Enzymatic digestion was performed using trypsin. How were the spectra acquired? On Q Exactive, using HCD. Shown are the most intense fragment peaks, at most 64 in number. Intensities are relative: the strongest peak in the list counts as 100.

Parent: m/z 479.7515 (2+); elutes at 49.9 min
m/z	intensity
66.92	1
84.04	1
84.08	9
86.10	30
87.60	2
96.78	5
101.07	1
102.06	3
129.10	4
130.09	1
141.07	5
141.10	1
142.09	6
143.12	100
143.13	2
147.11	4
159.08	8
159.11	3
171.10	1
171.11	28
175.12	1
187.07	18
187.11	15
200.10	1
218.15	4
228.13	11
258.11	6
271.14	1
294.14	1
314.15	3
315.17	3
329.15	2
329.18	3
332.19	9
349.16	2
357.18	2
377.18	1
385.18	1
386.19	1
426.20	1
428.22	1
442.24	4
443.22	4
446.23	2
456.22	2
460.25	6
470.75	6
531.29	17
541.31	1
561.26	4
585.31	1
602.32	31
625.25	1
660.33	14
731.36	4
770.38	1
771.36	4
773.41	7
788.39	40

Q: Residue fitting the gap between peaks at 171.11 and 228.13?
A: The gap is 57.02, which matches glycine (G), residue mass 57.02.

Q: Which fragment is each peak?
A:
ion	m/z
y1 +K	147.11
y2 +A	218.15
y3 +N	332.19
y4 +Q	460.25
y5 +A	531.29
y6 +A	602.32
y7 +E	731.36
y8 +G	788.39
b2 +GL	171.11
b3 +G	228.13
b4 +E	357.18
b5 +A	428.22
y1-H2O	129.10
y1-NH3	130.09
y3-NH3	315.17
y4-H2O	442.24
y4-NH3	443.22
y8-H2O	770.38
y8-NH3	771.36
a2	143.12
a4	329.18
p-H2O++	470.75
GE-CO internal	159.08
GE internal	187.07
AQ internal	200.10
GEA internal	258.11
AAQ internal	271.14
AQN internal	314.15
GEAA internal	329.15
AAQN internal	385.18
E-H2O immonium	84.04
K-NH3 immonium	84.08
L/I immonium	86.10
Q immonium	101.07
E immonium	102.06

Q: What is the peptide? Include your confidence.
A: GLGEAAQNAK (confidence 99%)

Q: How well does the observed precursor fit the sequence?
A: Since the calculated m/z is 479.7513, the error works out to +0.5 ppm.